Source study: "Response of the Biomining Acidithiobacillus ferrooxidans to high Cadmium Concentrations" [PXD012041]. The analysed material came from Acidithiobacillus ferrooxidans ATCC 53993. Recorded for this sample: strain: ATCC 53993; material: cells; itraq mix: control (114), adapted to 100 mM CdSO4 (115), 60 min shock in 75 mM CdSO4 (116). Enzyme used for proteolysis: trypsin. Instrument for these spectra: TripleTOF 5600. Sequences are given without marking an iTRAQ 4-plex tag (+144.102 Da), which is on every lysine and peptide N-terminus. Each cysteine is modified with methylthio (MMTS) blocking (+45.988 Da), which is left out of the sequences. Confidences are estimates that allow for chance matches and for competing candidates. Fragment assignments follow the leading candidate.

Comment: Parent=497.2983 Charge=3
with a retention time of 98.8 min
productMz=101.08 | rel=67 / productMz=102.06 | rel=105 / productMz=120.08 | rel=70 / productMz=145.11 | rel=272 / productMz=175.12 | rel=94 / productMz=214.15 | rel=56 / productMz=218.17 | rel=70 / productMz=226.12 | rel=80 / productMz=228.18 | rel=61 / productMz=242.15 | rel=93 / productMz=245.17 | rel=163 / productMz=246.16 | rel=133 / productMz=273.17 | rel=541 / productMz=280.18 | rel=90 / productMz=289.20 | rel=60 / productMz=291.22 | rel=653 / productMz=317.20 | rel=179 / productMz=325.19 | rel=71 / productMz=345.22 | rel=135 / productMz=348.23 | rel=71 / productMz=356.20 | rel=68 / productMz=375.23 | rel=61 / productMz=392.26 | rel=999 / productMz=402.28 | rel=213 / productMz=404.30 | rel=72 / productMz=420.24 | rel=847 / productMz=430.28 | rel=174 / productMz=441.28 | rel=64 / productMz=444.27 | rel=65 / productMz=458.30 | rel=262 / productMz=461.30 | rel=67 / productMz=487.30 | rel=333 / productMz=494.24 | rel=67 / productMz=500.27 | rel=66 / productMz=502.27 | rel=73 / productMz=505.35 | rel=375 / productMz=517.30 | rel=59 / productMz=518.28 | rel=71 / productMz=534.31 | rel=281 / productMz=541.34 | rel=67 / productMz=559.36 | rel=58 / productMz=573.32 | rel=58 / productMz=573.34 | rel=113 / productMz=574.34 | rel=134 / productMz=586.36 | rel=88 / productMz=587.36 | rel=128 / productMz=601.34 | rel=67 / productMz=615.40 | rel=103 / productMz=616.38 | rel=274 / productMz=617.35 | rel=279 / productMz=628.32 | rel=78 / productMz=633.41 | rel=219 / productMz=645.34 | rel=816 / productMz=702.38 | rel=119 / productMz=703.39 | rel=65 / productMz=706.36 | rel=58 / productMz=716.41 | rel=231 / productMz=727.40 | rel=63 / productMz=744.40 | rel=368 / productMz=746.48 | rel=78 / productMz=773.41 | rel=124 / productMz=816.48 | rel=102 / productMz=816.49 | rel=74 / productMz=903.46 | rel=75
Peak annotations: 291.22: y1 | 392.26: y2 | 505.35: y3 | 633.41: y4 | 746.48: y5 | 273.17: b1 | 420.24: b2 | 645.34: b4 | 744.40: b5 | 615.40: y4-18 | 616.38: y4-17 | 628.32: b4-17 | 727.40: b5-17 | 245.17: a1 | 617.35: a4 | 716.41: a5 | 242.15: internal IQ | 325.19: internal PQV | 120.08: imm. F | 145.11: tag ion
Candidate: QFPQVIQITK (99%)
Error: -11.9 ppm
Explained intensity: 59%
Cleavages seen: 8 of 9
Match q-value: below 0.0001
Species: Acidithiobacillus ferrooxidans
Observed mass: 1488.873 Da
Residues the ladder does not order: P3-Q4